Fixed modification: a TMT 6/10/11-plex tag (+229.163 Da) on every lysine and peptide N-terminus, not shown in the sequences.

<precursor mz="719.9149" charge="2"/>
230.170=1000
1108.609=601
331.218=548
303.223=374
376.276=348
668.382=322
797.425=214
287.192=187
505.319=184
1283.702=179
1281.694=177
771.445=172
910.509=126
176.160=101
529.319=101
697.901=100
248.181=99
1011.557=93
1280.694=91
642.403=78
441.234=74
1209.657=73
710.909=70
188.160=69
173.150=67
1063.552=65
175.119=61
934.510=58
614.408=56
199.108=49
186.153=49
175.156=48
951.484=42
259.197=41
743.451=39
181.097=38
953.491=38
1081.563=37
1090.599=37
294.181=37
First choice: TPTLEYEK - very high, 99%
Mods: only the fixed ones | Chemical formula: C60[13C]8H109N11[15N]2O20 | Monoisotopic mass: 1437.8121 Da | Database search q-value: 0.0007 | Measured neutral mass: 1437.815 Da | Order not fixed by the main ion series: none
Marked peaks: y1 at 376.28, y2 at 505.32, y3 at 668.38, y4 at 797.43, y5 at 910.51, y6 at 1011.56, y7 at 1108.61, b1 at 331.22, b3 at 529.32, b4 at 642.40, b5 at 771.45, b6 at 934.51, b7 at 1063.55, y7-H2O at 1090.60, a1 at 303.22, a4 at 614.41, a5 at 743.45, precursor-H2O 2+ at 710.91, PT-H2O internal at 181.10, PT internal at 199.11, PTLE internal at 441.23, cleaved tag at 230.17

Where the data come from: The analysed material came from Drosophila melanogaster. The sample: run type: fraction series; strain: w1118; material: thorax (skeletal muscle), male; mixed conditions: age 1 week and 8 weeks; fraction: 15. Proteins were subjected to digestion with trypsin. How were the spectra acquired? On Orbitrap Fusion, using HCD.